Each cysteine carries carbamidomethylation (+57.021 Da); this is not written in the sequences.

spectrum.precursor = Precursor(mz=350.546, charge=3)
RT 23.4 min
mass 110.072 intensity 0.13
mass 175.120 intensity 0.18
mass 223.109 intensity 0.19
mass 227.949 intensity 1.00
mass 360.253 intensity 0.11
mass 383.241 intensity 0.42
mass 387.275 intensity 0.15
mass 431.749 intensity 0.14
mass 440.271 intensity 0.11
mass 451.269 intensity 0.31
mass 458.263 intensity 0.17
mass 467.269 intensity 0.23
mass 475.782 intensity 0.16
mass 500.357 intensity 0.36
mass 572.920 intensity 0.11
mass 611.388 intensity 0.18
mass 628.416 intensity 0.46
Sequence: VANHQLVLR, probability 0.99
Calculated monoisotopic mass: 1048.6142 Da
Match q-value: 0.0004
Observed mass: 1048.616 Da
Order taken from the database: A2-N3, V7-L8
Explained peaks:
mass 110.072 intensity 0.13 assignment imm H
mass 175.120 intensity 0.18 assignment y_1
mass 223.109 intensity 0.19 assignment none
mass 227.949 intensity 1.00 assignment none
mass 360.253 intensity 0.11 assignment none
mass 383.241 intensity 0.42 assignment y_6++
mass 387.275 intensity 0.15 assignment y_3
mass 431.749 intensity 0.14 assignment y_7-NH3++
mass 440.271 intensity 0.11 assignment none
mass 451.269 intensity 0.31 assignment none
mass 458.263 intensity 0.17 assignment none
mass 467.269 intensity 0.23 assignment y_8-NH3++
mass 475.782 intensity 0.16 assignment y_8++
mass 500.357 intensity 0.36 assignment y_4
mass 572.920 intensity 0.11 assignment none
mass 611.388 intensity 0.18 assignment y_5-NH3
mass 628.416 intensity 0.46 assignment y_5

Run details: Species in the dataset: Mus musculus and Heterocephalus glaber. Experimental condition: extract: in-gel tryptic digest. The peptides result from digestion with trypsin. MS/MS on Orbitrap Exploris 480, fragmentation by HCD.